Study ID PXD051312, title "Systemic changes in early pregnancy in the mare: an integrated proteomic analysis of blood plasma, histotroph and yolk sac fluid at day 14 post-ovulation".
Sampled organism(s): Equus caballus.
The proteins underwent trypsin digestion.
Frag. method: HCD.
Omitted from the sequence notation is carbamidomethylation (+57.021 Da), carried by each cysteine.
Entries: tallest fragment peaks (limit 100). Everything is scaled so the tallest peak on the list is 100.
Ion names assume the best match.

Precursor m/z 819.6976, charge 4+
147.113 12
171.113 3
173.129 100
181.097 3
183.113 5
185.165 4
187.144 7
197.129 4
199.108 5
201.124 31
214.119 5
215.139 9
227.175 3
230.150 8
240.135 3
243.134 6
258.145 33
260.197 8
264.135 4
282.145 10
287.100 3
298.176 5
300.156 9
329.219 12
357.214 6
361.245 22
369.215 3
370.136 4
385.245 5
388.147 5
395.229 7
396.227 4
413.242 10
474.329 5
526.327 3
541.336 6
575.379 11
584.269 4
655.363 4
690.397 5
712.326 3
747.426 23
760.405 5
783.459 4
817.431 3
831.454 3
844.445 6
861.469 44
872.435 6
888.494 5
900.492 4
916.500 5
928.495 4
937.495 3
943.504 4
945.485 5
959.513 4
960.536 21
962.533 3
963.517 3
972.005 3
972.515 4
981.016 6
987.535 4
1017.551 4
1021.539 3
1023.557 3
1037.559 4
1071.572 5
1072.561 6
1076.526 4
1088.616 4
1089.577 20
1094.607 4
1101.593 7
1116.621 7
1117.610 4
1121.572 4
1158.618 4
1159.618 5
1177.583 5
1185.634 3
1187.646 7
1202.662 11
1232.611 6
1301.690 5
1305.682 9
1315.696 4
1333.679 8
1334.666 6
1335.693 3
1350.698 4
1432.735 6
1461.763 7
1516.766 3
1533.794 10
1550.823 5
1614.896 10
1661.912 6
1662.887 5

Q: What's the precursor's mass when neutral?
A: Subtract 1.00728 from the m/z and multiply the result by 4: 3274.761 Da.

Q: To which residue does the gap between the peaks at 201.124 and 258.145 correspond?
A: A gap of 57.021 fits glycine (G), residue mass 57.021.

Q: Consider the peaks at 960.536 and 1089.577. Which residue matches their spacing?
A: The gap equals 129.041 and corresponds to glutamate (E), which has a residue mass of 129.043.

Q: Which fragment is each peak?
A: [(147.11, "y1"), (260.20, "y2"), (361.25, "y3"), (474.33, "y4"), (575.38, "y5"), (690.40, "y6"), (747.43, "y7"), (861.47, "y8"), (960.54, "y9"), (1089.58, "y10"), (1202.66, "y11"), (1614.90, "y15"), (201.12, "b2"), (258.15, "b3"), (357.21, "b4"), (1017.55, "b10"), (1116.62, "b11"), (1187.65, "b12"), (1301.69, "b13"), (1432.74, "b14"), (1533.79, "b15"), (831.45, "b16 2+"), (981.02, "b19 2+"), (1037.56, "b20 2+"), (1158.62, "b22 2+"), (972.52, "b28 3+"), (844.45, "y8-NH3"), (943.50, "y9-NH3"), (1071.57, "y10-H2O"), (1072.56, "y10-NH3"), (1185.63, "y11-NH3"), (183.11, "b2-H2O"), (240.14, "b3-H2O"), (396.23, "b5-H2O"), (1516.77, "b15-NH3"), (972.01, "b19-H2O 2+"), (173.13, "a2"), (230.15, "a3"), (329.22, "a4"), (1088.62, "a11"), (171.11, "internal-IG"), (181.10, "internal-PT-H2O"), (187.14, "internal-TI-CO"), (197.13, "internal-TI-H2O"), (199.11, "internal-PT"), (214.12, "internal-VN"), (215.14, "internal-TI"), (227.18, "internal-II"), (243.13, "internal-IE"), (282.15, "internal-PTT-H2O"), (287.10, "internal-NGD"), (300.16, "internal-PTT"), (388.15, "internal-NGDT"), (413.24, "internal-PTTI"), (526.33, "internal-PTTII"), (655.36, "internal-PTTIIE")]

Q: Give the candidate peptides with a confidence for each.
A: SIGVGFATRQVANMTKPTTIIEVNGDTITIK (almost certain)

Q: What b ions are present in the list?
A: b2, b3, b4, b10, b11, b12, b13, b14, b15, b16, b19, b20, b22 and b28.

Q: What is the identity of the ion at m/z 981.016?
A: m/z 981.016 is b19 2+: the first 19 residues (SIGVGFATRQVANMTKPTT), charge 2+.

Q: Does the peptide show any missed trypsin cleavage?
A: 1, located after R9.

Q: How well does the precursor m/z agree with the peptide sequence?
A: Theory gives m/z 819.6972; the error is then +0.5 ppm.